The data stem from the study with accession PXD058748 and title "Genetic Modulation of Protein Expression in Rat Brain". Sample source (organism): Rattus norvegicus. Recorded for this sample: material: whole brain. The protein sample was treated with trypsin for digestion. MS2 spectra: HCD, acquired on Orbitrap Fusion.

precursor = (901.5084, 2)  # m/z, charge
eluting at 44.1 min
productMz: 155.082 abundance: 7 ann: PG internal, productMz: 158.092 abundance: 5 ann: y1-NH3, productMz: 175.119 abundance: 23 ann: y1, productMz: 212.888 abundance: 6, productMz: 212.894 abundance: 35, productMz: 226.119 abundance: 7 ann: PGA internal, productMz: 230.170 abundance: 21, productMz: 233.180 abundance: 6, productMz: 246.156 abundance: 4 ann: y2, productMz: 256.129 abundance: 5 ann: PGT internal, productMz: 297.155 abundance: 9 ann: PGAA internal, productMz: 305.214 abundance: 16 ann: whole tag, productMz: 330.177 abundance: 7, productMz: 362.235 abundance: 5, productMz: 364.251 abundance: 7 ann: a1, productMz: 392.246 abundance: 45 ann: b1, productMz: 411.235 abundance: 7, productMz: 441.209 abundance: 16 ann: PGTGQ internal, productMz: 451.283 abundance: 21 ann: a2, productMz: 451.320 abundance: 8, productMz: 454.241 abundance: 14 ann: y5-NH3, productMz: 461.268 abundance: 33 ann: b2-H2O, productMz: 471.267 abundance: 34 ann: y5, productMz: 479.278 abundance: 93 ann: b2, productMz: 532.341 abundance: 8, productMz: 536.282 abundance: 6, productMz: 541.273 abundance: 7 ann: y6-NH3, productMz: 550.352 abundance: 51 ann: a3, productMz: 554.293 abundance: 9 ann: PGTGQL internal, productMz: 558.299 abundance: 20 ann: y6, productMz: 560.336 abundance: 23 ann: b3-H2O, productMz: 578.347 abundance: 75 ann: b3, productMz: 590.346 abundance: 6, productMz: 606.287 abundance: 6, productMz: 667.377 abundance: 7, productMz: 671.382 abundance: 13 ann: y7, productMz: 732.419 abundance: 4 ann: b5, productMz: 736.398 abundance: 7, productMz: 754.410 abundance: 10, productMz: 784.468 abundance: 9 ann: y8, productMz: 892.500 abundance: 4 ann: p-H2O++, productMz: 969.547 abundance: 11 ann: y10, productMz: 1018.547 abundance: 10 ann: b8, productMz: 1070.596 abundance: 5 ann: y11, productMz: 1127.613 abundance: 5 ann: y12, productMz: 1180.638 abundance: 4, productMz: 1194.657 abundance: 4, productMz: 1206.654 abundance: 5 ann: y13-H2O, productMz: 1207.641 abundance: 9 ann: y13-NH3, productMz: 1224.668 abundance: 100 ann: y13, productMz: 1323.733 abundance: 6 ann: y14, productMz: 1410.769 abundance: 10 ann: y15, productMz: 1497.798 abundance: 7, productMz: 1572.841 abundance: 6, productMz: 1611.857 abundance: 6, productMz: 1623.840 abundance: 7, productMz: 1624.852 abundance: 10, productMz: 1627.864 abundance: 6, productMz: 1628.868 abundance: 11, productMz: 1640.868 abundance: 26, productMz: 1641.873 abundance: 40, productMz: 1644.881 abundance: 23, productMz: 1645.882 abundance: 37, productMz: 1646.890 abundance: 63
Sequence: [TMTpro]-SSVPGTGQLLSPGAAR (confidence 99%)
Modified residues: a TMTpro tag on the N-terminus | Share of listed intensity explained: 64% | Cleavages seen: 12 of 15 | From protein: Transmembrane protein 200A (Tmem200a, D3Z9K1) | Protein's organism: Rattus norvegicus | Neutral mass: 1801.002 Da | Order taken from the database: G7-Q8, P12-A14